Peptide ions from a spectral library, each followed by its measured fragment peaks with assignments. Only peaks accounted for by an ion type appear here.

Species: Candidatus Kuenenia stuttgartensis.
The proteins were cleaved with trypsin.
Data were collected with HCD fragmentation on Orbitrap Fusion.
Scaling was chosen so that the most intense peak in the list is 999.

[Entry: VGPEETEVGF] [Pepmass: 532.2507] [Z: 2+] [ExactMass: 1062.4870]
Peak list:
120.082,522 = immonium F
129.103,69 = a2
155.082,34 = internal GP
157.098,58 = b2
166.087,999 = y1
199.109,25 = internal PE-CO
201.125,69 = internal EV-CO
205.098,41 = y2-H2O
213.088,26 = internal ET-H2O
223.109,826 = y2
227.104,122 = internal PE
229.120,47 = internal EV
231.099,110 = internal ET
241.083,29 = internal EE-H2O
259.094,39 = internal EE
284.126,133 = internal GPE
312.157,26 = internal TEV-H2O
322.178,94 = y3
330.168,63 = internal TEV
342.131,43 = internal EET-H2O
355.200,29 = a4
356.147,215 = internal PEE
360.142,31 = internal EET
365.184,29 = b4-H2O
383.195,59 = b4
387.190,22 = internal TEVG
413.169,140 = internal GPEE
457.196,53 = internal PEET
459.211,26 = internal ETEV
484.243,36 = a5
494.227,54 = b5-H2O
512.238,90 = b5
586.238,63 = internal PEETE
595.276,84 = b6-H2O
613.286,49 = b6
685.308,30 = internal PEETEV
714.334,52 = a7
724.319,214 = b7-H2O
742.330,276 = b7
813.402,21 = a8
823.388,44 = b8-H2O
841.399,49 = b8
880.410,52 = b9-H2O
898.421,27 = b9
$$$$
Certainty: secure

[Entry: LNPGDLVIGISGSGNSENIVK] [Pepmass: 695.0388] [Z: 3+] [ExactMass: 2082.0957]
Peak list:
123.594,61 = y2^2
129.103,68 = y1-H2O
130.087,79 = y1-NH3
143.119,153 = internal IG-CO
147.114,204 = y1
171.114,89 = internal IG
183.114,227 = internal IS-H2O
200.141,123 = a2
201.124,76 = internal IS
211.109,174 = b2-NH3
228.136,463 = b2
229.120,68 = internal DL
240.136,58 = internal GIS-H2O
246.182,232 = y2
258.146,66 = internal GIS
270.110,290 = internal PGD
383.195,339 = internal PGDL
465.240,63 = y9-H2O^2
473.311,176 = y4
480.211,69 = b5-NH3
482.263,500 = internal PGDLV
497.238,67 = b5
537.268,81 = y11-H2O^2
546.274,60 = y11^2
593.295,91 = b6-NH3
595.348,276 = internal PGDLVI
602.354,112 = y5
610.323,159 = b6
689.386,245 = y6
692.365,212 = b7-NH3
709.392,371 = b7
803.430,174 = y7
805.448,61 = b8-NH3
822.476,73 = b8
843.427,65 = y8-NH3
860.452,467 = y8
862.471,140 = b9-NH3
879.498,362 = b9
928.495,77 = y19^2
947.484,288 = y9
986.494,64 = y10-H2O
987.480,69 = y10-NH3
1004.506,650 = y10
1073.526,162 = y11-H2O
1074.515,102 = y11-NH3
1091.538,999 = y11
1204.624,71 = y12
1243.633,63 = y13-H2O
1261.644,335 = y13
1374.728,158 = y14
$$$$
Certainty: secure

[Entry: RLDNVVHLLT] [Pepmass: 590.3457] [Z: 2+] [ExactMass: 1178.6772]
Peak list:
199.182,37 = internal LL-CO
215.140,25 = y2-H2O
223.157,17 = internal HL-CO
227.176,35 = internal LL
230.079,11 = internal DN
233.151,14 = y2
251.152,45 = internal HL
328.225,14 = y3-H2O
349.205,17 = b6^2
364.236,11 = internal HLL
385.221,25 = b3
409.221,18 = b7-NH3^2
417.735,999 = b7^2
474.277,338 = b8^2
483.295,28 = y4
499.265,17 = b4
530.819,69 = b9^2
570.338,21 = a5
581.344,13 = precursor-H2O^2
598.334,103 = b5
669.408,72 = a6
680.376,10 = b6-NH3
697.403,534 = b6
806.468,21 = a7
834.462,166 = b7
919.553,11 = a8
947.547,24 = b8
$$$$
Certainty: secure

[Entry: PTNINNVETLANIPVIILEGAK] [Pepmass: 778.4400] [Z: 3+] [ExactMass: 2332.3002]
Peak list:
200.141,34 = y2-H2O
275.173,34 = y3
310.214,81 = internal IPV
313.153,39 = b3
404.216,51 = y4
423.298,57 = internal IPVI
426.237,48 = b4
470.300,141 = y9^2
517.301,76 = y5
630.385,101 = y6
654.324,67 = b6
665.427,41 = internal PVIILE
736.366,64 = b7-NH3
743.471,138 = y7
753.393,112 = b7
842.539,70 = y8
882.435,80 = b8
939.592,999 = y9
965.473,172 = b9-H2O
983.485,116 = b9
1052.677,43 = y10
1096.568,35 = b10
1166.721,98 = y11
1237.758,53 = y12
1281.650,66 = b12
$$$$
Certainty: secure